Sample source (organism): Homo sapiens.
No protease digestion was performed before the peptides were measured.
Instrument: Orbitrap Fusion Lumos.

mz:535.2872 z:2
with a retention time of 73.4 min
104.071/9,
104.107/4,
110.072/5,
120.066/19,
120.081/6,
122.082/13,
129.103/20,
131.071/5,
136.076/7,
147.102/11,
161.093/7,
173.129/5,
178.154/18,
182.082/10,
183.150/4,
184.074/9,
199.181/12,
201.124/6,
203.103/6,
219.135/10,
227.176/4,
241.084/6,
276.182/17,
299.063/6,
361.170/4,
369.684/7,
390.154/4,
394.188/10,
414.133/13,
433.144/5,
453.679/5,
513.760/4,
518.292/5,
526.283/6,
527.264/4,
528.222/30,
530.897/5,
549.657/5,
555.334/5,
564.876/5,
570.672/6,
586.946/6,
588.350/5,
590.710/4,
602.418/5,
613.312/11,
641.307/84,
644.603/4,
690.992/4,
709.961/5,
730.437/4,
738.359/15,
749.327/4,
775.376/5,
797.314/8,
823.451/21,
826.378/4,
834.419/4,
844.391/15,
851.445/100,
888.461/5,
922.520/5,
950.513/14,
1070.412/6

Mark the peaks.
| m/z | ion |
|---|---|
| 110.072 | immonium H |
| 120.066 | y1 |
| 120.081 | immonium F |
| 201.124 | y2-H2O |
| 219.135 | y2 |
| 361.170 | b6-NH3++ |
| 369.684 | b6++ |
| 526.283 | parent-H2O++ |
| 527.264 | int EFHI |
| 528.222 | b4 |
| 613.312 | a5 |
| 641.307 | b5 |
| 738.359 | b6 |
| 823.451 | a7 |
| 834.419 | b7-NH3 |
| 851.445 | b7 |
| 922.520 | a8 |
| 950.513 | b8 |

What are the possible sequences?
NEFHIPLVT - very high, 98%

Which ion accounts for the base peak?
m/z 851.445 is identified as b7, representing the first 7 residues (NEFHIPL), charge 1+.

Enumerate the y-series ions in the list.
y1 and y2.

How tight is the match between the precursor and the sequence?
Against the calculated m/z of 535.2875, the error is -0.5 ppm.

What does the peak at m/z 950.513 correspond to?
That's b8 at m/z 950.513, in other words the first 8 residues (NEFHIPLV), charge 1+.